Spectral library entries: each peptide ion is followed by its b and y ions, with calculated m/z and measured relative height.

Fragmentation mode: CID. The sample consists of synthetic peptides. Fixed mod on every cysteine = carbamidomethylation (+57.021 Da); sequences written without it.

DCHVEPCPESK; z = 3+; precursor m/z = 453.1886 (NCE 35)
147.113	1	y1
207.066	1	b3^2+
230.624	8	y4^2+
234.145	12	y2
256.600	1	b4^2+
276.065	2	b2
310.639	1	y5^2+
321.121	31	b5^2+
359.165	100	y6^2+
363.187	1	y3
369.647	11	b6^2+
413.124	4	b3
423.687	4	y7^2+
460.240	47	y4
498.189	1	b8^2+
512.192	5	b4
541.750	16	y9^2+
562.710	6	b9^2+
620.271	4	y5
621.766	2	y10^2+
641.235	48	b5
717.324	25	y6
738.288	2	b6
846.366	1	y7
898.318	3	b7

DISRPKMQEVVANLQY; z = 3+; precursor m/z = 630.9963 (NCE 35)
182.081	2	y1
229.118	1	b2
285.156	1	b5^2+
310.140	3	y2
316.150	1	b3
349.203	1	b6^2+
423.224	1	y3
472.251	2	b4
478.753	1	b8^2+
537.267	1	y4
543.274	1	b9^2+
569.304	1	b5
592.808	4	b10^2+
608.304	3	y5
642.342	11	b11^2+
661.842	1	y11^2+
677.861	5	b12^2+
697.399	1	b6
707.372	1	y6
710.369	1	y12^2+
734.882	37	b13^2+
788.419	1	y13^2+
791.424	31	b14^2+
806.441	3	y7
828.440	1	b7
831.935	2	y14^2+
855.454	100	b15^2+
888.477	1	y15^2+
935.483	1	y8
956.498	1	b8
1063.542	1	y9
1085.541	1	b9
1184.609	1	b10
1194.582	1	y10
1322.677	1	y11
1354.715	1	b12

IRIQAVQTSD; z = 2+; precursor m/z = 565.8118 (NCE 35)
221.077	14	y2
270.192	6	b2
291.690	1	b5^2+
322.124	20	y3
341.224	1	b6^2+
383.277	3	b3
405.253	5	b7^2+
450.183	51	y4
455.777	17	b8^2+
499.293	38	b9^2+
509.270	1	y9^2+
511.335	21	b4
549.251	11	y5
582.372	18	b5
620.289	10	y6
681.441	100	b6
748.347	3	y7
809.499	64	b7
861.431	9	y8
910.547	33	b8
997.579	1	b9
1017.532	1	y9

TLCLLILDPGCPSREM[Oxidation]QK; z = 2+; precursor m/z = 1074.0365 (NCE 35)
375.170	2	b3
422.207	1	y3
488.254	2	b4
551.249	1	y4
601.338	8	b5
603.274	3	y10^2+
707.350	1	y5
714.422	15	b6
717.329	2	y12^2+
794.383	1	y6
798.915	2	b14^2+
827.506	8	b7
830.413	6	y14^2+
863.437	2	b15^2+
886.955	4	y15^2+
891.435	4	y7
936.954	1	b16^2+
942.533	21	b8
966.971	3	y16^2+
1000.984	2	b17^2+
1023.513	1	y17^2+
1039.586	2	b9
1051.466	9	y8
1096.607	1	b10
1108.487	1	y9
1205.540	100	y10
1256.638	4	b11
1320.567	8	y11
1353.691	1	b12
1433.651	6	y12
1440.723	1	b13
1546.735	2	y13
1596.824	1	b14
1659.819	1	y14
1725.866	1	b15
1872.902	1	b16

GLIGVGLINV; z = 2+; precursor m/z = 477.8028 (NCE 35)
171.113	2	b2
232.129	22	y2
284.197	18	b3
341.218	6	b4
345.213	18	y3
440.287	98	b5
497.308	3	b6
515.319	100	y5
610.392	20	b7
614.387	4	y6
671.409	37	y7
723.476	47	b8
784.493	6	y8
837.519	14	b9
897.577	1	y9

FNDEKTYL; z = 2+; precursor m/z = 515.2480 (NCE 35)
262.119	40	b2
295.165	17	y2
317.645	1	b5^2+
327.179	1	y5^2+
368.169	1	b6^2+
377.146	15	b3
384.692	2	y6^2+
396.213	3	y3
441.714	6	y7^2+
449.701	23	b7^2+
506.188	27	b4
524.308	12	y4
634.283	7	b5
653.350	23	y5
735.331	18	b6
768.377	100	y6
882.420	25	y7
898.394	60	b7

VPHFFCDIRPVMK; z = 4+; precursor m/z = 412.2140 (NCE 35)
147.113	1	y1
167.597	1	b3^2+
189.114	1	y3^2+
197.128	1	b2
237.641	1	y4^2+
241.132	1	b4^2+
248.491	1	y6^3+
278.153	1	y2
314.666	1	b5^2+
315.691	1	y5^2+
334.187	2	b3
340.177	1	y8^3+
372.233	100	y6^2+
377.222	1	y3
389.200	1	y9^3+
391.527	1	b9^3+
394.681	1	b6^2+
423.878	1	b10^3+
429.747	2	y7^2+
438.223	3	y10^3+
452.195	37	b7^2+
456.901	1	b11^3+
474.274	1	y4
481.256	1	b4
483.909	5	y11^3+
500.581	1	b12^3+
509.762	3	y8^2+
583.296	2	y9^2+
586.787	1	b9^2+
628.324	1	b5
630.376	1	y5
635.313	1	b10^2+
656.831	7	y10^2+
684.848	4	b11^2+
725.360	1	y11^2+
743.460	1	y6
750.368	1	b12^2+
788.355	1	b6
858.487	1	y7
903.382	1	b7
1016.466	1	b8
1018.517	1	y8
1165.586	1	y9

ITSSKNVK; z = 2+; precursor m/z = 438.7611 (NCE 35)
147.113	11	y1
215.139	16	b2
246.181	3	y2
259.153	5	b5^2+
288.179	4	y5^2+
302.171	3	b3
316.174	3	b6^2+
331.695	54	y6^2+
360.224	53	y3
382.219	55	y7^2+
389.203	27	b4
488.319	9	y4
517.298	7	b5
575.351	9	y5
631.341	5	b6
662.383	100	y6
730.409	22	b7
763.431	16	y7

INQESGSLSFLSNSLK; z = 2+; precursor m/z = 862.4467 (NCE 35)
260.197	3	y2
347.229	7	y3
356.193	10	b3
448.248	2	y8^2+
461.272	15	y4
485.235	15	b4
548.304	61	y5
548.306	61	y10^2+
572.267	7	b5
576.817	4	y11^2+
620.333	3	y12^2+
629.289	8	b6
661.388	40	y6
716.321	9	b7
748.883	53	y14^2+
805.905	13	y15^2+
808.456	69	y7
829.405	37	b8
895.488	100	y8
916.437	9	b9
1008.572	42	y9
1063.505	11	b10
1095.604	35	y10
1152.626	65	y11
1176.589	24	b11
1239.658	78	y12
1263.622	5	b12
1368.701	40	y13
1377.664	4	b13
1464.697	3	b14
1496.759	7	y14
1577.781	2	b15
1610.802	2	y15

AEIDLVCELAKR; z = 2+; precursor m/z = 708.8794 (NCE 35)
201.087	2	b2
303.214	5	y2
314.171	5	b3
374.251	15	y3
388.708	5	y6^2+
429.198	23	b4
438.242	3	y7^2+
487.335	15	y4
494.784	27	y8^2+
542.282	14	b5
552.298	33	y9^2+
608.840	96	y10^2+
616.378	20	y5
621.824	1	b11^2+
641.350	10	b6
673.361	9	y11^2+
776.408	100	y6
801.381	4	b7
875.477	70	y7
930.424	7	b8
988.561	31	y8
1043.508	6	b9
1103.588	33	y9
1114.545	6	b10
1216.672	9	y10
1242.640	1	b11

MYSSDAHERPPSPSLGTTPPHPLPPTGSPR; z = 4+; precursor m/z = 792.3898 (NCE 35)
259.140	1	y5^2+
272.172	2	y2
295.111	2	b2
353.530	1	y10^3+
356.193	25	y7^2+
359.204	1	y3
382.143	2	b3
392.170	1	b10^3+
396.653	1	b7^2+
416.225	2	y4
418.231	1	y12^3+
424.521	1	b11^3+
461.174	7	b8^2+
461.261	7	y9^2+
469.175	2	b4
485.597	1	y14^3+
485.882	1	b13^3+
504.604	2	y15^3+
517.273	3	y5
529.791	4	y10^2+
539.225	5	b9^2+
542.298	3	y16^3+
552.588	2	b15^3+
571.309	3	y17^3+
571.595	3	b16^3+
578.317	2	y11^2+
584.202	4	b5
603.660	4	y18^3+
605.277	3	b17^3+
614.326	16	y6
626.844	11	y12^2+
632.671	5	y19^3+
636.277	3	b11^2+
655.239	6	b6
671.311	8	b19^3+
677.367	5	y13^2+
679.793	9	b12^2+
697.372	18	y21^3+
703.662	8	b20^3+
711.378	94	y7
728.320	26	b13^2+
749.348	78	b21^3+
749.406	78	y22^3+
756.402	23	y15^2+
771.836	20	b14^2+
781.699	20	b22^3+
792.298	1	b7
792.420	1	y23^3+
812.944	8	y16^2+
819.394	100	b23^3+
824.462	5	y8
828.378	6	b15^2+
851.745	6	b24^3+
856.888	8	b16^2+
861.786	21	y25^3+
884.095	2	b25^3+
900.128	6	y26^3+
904.986	9	y18^2+
907.412	8	b17^2+
917.778	2	b26^3+
921.341	70	b8
921.515	70	y9
929.139	9	y27^3+
936.785	7	b27^3+
948.502	3	y19^2+
958.149	83	y28^3+
965.796	4	b28^3+
997.029	10	y20^2+
998.147	4	b29^3+
1006.463	5	b19^2+
1045.555	18	y21^2+
1058.574	7	y10
1077.442	5	b9
1123.606	48	y22^2+
1155.627	3	y11
1172.045	1	b22^2+
1174.495	1	b10
1188.127	1	y23^2+
1252.680	3	y12
1256.656	1	y24^2+
1271.547	1	b11
1277.113	1	b24^2+
1325.640	1	b25^2+
1349.688	1	y26^2+
1358.579	1	b12
1376.163	1	b26^2+
1404.674	1	b27^2+
1448.190	1	b28^2+
1454.775	1	y14
1455.632	1	b13
1496.717	1	b29^2+
1542.664	1	b14
1813.817	1	b17
1914.865	1	b18

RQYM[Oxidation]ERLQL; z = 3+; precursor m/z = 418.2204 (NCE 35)
132.102	8	y1
143.087	1	b2^2+
224.619	1	b3^2+
260.160	2	y2
265.176	1	y4^2+
285.167	4	b2
298.136	14	b4^2+
362.658	4	b5^2+
373.245	3	y3
440.708	8	b6^2+
448.230	5	b3
484.747	2	y7^2+
497.250	13	b7^2+
529.346	1	y4
561.280	100	b8^2+
595.266	2	b4
658.388	4	y5
724.308	1	b5
805.424	1	y6